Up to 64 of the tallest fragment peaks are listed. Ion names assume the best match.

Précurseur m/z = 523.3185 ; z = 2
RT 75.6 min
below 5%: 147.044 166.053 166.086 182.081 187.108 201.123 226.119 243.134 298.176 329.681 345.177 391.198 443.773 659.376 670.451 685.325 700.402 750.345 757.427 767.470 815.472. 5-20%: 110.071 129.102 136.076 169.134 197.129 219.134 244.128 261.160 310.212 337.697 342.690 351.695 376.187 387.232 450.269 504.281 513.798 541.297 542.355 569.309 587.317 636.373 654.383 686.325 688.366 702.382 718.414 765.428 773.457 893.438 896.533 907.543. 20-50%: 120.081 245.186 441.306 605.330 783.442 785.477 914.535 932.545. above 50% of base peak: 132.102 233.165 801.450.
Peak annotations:
y1 +L	132.102
y2 +L	245.186
y4 +PV	441.306
y5 +T	542.355
y6 +K	670.451
y7 +D	785.477
y8 +F	932.545
b2 +LF	261.160
b3 +D	376.187
b4 +K	504.281
b5 +T	605.330
b6 +P	702.382
b6^2+	351.695
b7 +V	801.450
b8 +L	914.535
y7-H2O	767.470
b4-NH3^2+	244.128
b5-H2O	587.317
b6-H2O^2+	342.690
b7-H2O	783.442
b8-H2O	896.533
a2	233.165
a7	773.457
internal-PV-CO	169.134
internal-PV	197.129
internal-TPV	298.176
internal-PVL	310.212
internal-DKT	345.177
internal-FDK	391.198
immonium F	120.081
Peptide: LFDKTPVLL (0.99)
Modifications: none
Elemental formula: C51H84N10O13
Monoisotopic mass: 1044.6219 Da
Precursor mass error: +0.5 ppm
Matched intensity: 73%
Bond coverage: 8 of 8
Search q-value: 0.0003
Protein match: Myogenesis-regulating glycosidase (MYORG, Q6NSJ0)
Residues: 689-697
Protein's organism: Homo sapiens

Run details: The sample comes from Homo sapiens. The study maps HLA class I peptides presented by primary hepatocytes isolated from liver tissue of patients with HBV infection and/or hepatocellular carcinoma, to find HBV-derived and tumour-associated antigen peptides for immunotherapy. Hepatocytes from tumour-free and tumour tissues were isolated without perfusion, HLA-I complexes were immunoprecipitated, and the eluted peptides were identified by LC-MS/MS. Experimental condition: extract: HLA-I bound peptides (immunoprecipitation). No protease digestion was performed before the peptides were measured. Peptides were fragmented with HCD and the spectra were recorded on Orbitrap Fusion Lumos.